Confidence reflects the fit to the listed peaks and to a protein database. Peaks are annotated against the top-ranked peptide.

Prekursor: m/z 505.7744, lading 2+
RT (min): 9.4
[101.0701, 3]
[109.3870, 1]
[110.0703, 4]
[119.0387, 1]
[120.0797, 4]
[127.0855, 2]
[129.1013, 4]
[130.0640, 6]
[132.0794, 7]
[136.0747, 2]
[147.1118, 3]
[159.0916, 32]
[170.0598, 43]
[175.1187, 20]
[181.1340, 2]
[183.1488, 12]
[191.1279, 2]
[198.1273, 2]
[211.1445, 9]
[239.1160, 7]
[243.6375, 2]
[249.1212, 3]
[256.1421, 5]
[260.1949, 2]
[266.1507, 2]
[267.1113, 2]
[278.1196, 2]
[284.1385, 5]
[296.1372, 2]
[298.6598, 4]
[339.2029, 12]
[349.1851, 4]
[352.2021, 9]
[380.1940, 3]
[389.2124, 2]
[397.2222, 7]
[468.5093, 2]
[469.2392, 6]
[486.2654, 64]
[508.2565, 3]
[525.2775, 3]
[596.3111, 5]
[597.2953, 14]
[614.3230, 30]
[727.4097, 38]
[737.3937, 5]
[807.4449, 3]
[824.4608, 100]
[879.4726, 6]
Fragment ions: 175.1187 y1 +R, 389.2124 y3 +VD, 486.2654 y4 +P, 243.6375 y4++, 614.3230 y5 +Q, 727.4097 y6 +L, 824.4608 y7 +P, 284.1385 b2 +WP, 397.2222 b3 +L, 525.2775 b4 +Q, 469.2392 y4-NH3, 596.3111 y5-H2O, 597.2953 y5-NH3, 298.6598 y5-H2O++, 508.2565 b4-NH3, 256.1421 a2, 183.1488 internal-PL-CO, 211.1445 internal-PL, 339.2029 internal-PLQ, 101.0701 Imm-Q, 159.0916 Imm-W
Peptide: WPLQPVDR (0.99)
PTMs: none
Elemental formula: C47H71N13O12
Bonds covered: 6 of 7
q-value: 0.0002
Stretches of unproven order: V6-D7

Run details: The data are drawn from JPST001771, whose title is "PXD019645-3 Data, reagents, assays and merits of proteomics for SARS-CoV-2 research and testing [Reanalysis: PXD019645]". Sample details: material: cells. Digestion enzyme: trypsin. The mass spectrometer was Orbitrap Fusion Lumos.